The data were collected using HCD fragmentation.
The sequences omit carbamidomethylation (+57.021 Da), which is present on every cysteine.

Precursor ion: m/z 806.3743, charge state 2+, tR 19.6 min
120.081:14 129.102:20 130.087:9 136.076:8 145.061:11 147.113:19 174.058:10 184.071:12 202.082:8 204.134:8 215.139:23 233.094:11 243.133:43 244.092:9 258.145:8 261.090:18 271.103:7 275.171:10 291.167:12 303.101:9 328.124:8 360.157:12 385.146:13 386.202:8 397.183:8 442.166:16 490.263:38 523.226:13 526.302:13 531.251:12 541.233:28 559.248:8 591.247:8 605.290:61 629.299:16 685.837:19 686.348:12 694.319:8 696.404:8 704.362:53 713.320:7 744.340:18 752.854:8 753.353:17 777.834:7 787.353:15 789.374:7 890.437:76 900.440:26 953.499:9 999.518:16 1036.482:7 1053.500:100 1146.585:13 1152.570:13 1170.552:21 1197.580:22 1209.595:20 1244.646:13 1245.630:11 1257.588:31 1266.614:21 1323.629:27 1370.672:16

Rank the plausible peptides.
GSGSGGGVYWVDSQQK [0.99]

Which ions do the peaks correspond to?
129.102 -> y1-H2O, 130.087 -> y1-NH3, 136.076 -> Y immonium, 145.061 -> b2, 147.113 -> y1, 184.071 -> b3-H2O, 202.082 -> b3, 258.145 -> y2-NH3, 271.103 -> b4-H2O, 275.171 -> y2, 328.124 -> b5-H2O, 385.146 -> b6-H2O, 386.202 -> y3-NH3, 442.166 -> b7-H2O, 490.263 -> y4, 531.251 -> a8, 541.233 -> b8-H2O, 559.248 -> b8, 605.290 -> y5, 686.348 -> y6-H2O, 704.362 -> y6, 890.437 -> y7, 1036.482 -> y8-NH3, 1053.500 -> y8, 1152.570 -> y9, 1209.595 -> y10, 1266.614 -> y11, 1323.629 -> y12
Another precursor seems to contribute: LELSGCEQGLHEIK, 2+, precursor 806.90. Ions: 243.133 -> b2, 526.302 -> y4, 696.404 -> y6, 1170.552 -> y10, 1257.588 -> y11, 1370.672 -> y12